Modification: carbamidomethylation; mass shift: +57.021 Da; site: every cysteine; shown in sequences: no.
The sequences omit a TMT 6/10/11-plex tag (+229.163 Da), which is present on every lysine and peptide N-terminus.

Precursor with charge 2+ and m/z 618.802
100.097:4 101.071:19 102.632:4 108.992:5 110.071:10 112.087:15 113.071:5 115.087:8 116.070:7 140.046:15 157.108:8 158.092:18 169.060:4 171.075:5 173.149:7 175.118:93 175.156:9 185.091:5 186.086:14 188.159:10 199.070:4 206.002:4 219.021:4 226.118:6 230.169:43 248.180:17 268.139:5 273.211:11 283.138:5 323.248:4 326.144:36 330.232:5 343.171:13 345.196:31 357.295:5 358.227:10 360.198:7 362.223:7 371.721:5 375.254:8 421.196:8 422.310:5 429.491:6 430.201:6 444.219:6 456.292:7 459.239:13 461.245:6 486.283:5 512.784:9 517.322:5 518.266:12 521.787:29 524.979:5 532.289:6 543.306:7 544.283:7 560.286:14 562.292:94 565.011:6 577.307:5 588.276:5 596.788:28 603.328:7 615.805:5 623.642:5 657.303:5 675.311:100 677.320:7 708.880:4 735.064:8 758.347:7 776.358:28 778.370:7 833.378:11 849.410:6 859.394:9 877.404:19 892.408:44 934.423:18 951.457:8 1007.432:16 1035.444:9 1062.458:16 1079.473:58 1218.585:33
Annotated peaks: 675.311 = b4 | 562.292 = y5 | 175.118 = y1 | 892.408 = y8 | 230.169 = intact tag | 345.196 = b1 | 776.358 = b5 | 877.404 = b6 | 101.071 = imm Q | 158.092 = y1-NH3 | 934.423 = b7 | 112.087 = imm R-NH3 | 186.086 = int(GQ) | 560.286 = b3 | 459.239 = b2 | 343.171 = y3-NH3 | 859.394 = b6-H2O | 157.108 = y1-H2O | 778.370 = y7 | 360.198 = y3 | 758.347 = b5-H2O | 544.283 = y5-H2O | 677.320 = y6 | 444.219 = y4-NH3 | 532.289 = a3 | 461.245 = y4 | 849.410 = a6 | 657.303 = b4-H2O
Best match: DNTDTTGQR
Probability: 99%
PTMs: only the fixed ones; Calculated mass: 1235.5945 Da; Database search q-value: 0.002; Source protein: C-type lectin domain-containing protein (NEMVEDRAFT_v1g198924, A7RLP1); Position in protein: 752-760; Neutral mass: 1235.589 Da; Cleavage: one end was not made by the enzyme

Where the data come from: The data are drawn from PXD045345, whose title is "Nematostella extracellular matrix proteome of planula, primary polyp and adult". The sample was obtained from Nematostella vectensis. Conditions of this sample: material: decellularized mesoglea (extracellular matrix). Protease used: trypsin. Measured on Q Exactive.